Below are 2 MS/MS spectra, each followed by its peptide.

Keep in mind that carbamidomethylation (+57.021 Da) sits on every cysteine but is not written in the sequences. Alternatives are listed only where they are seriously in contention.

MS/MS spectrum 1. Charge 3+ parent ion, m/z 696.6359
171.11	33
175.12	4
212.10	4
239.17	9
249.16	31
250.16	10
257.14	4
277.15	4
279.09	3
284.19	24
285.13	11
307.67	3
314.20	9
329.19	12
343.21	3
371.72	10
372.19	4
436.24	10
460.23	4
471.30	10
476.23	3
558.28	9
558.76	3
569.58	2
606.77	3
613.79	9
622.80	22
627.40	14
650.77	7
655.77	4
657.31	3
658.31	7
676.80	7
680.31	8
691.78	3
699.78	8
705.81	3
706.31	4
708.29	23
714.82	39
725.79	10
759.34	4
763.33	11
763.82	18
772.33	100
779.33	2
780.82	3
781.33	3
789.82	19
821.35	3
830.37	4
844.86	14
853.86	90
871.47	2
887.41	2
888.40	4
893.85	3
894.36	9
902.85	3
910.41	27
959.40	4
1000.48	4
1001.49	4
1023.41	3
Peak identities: 471.30 is y4, 627.40 is y5, 314.20 is y5++, 371.72 is y6++, 871.47 is y7, 436.24 is y7++, 558.28 is y9++, 622.80 is y10++, 680.31 is y11++, 763.82 is y12++, 902.85 is y14++, 959.40 is y15++, 171.11 is b2, 284.19 is b3, 613.79 is y10-H2O++, 714.82 is y12-H3PO4++, 772.33 is y13-H3PO4++, 853.86 is y14-H3PO4++, 893.85 is y14-H2O++, 894.36 is y14-NH3++, 910.41 is y15-H3PO4++, 249.16 is int LY-CO, 277.15 is int LY, 279.09 is int YD, 250.16 is int LY-CO isotope
Sequence: GLLYDS(ph)DEEDEDRPARK (99%)
Explained intensity: 69%

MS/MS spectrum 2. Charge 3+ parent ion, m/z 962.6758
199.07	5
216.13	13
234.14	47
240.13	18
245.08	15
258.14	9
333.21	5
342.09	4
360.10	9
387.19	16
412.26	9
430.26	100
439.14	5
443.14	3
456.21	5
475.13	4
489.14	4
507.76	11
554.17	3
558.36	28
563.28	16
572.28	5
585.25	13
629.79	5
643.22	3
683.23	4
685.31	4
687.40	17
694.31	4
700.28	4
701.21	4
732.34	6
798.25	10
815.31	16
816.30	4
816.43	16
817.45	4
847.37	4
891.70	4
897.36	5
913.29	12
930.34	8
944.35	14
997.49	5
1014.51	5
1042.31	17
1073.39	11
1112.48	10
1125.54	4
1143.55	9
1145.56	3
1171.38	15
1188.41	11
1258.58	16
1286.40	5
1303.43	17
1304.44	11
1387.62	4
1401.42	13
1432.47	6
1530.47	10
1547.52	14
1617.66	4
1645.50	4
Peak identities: 234.14 is y2, 333.21 is y3, 430.26 is y4, 558.36 is y5, 687.40 is y6, 816.43 is y7, 1112.48 is y9, 258.14 is b2, 387.19 is b3, 554.17 is b4, 683.23 is b5, 798.25 is b6, 913.29 is b7, 1042.31 is b8, 1171.38 is b9, 1286.40 is b10, 1401.42 is b11, 701.21 is b11++, 1530.47 is b12, 1645.50 is b13, 216.13 is y2-H2O, 412.26 is y4-H2O, 1014.51 is y9-H3PO4, 507.76 is y9-H3PO4++, 1143.55 is y10-H3PO4, 572.28 is y10-H3PO4++, 1258.58 is y11-H3PO4, 629.79 is y11-H3PO4++, 1387.62 is y12-H3PO4, 694.31 is y12-H3PO4++, 1617.66 is y14-H3PO4, 240.13 is b2-H2O, 456.21 is b4-H3PO4, 585.25 is b5-H3PO4, 700.28 is b6-H3PO4, 815.31 is b7-H3PO4, 944.35 is b8-H3PO4, 1073.39 is b9-H3PO4, 1188.41 is b10-H3PO4, 1303.43 is b11-H3PO4, 1432.47 is b12-H3PO4, 1547.52 is b13-H3PO4, 245.08 is int ED, 342.09 is int EDD-H2O, 360.10 is int EDD, 475.13 is int DDED, 489.14 is int EDDE, 816.30 is b7-H3PO4 isotope, 817.45 is y7 isotope, 1304.44 is b11-H3PO4 isotope
Sequence: KEES(ph)EDDEEDDEDES(ph)EEEKPVSK (99%)
Explained intensity: 89%

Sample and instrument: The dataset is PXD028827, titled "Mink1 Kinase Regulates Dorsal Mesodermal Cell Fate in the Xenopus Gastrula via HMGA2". Species sampled: Xenopus tropicalis. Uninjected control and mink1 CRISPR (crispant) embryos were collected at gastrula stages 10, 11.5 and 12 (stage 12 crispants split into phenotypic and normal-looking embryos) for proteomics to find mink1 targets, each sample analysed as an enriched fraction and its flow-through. The experiment used LTQ Orbitrap Elite as its mass spectrometer.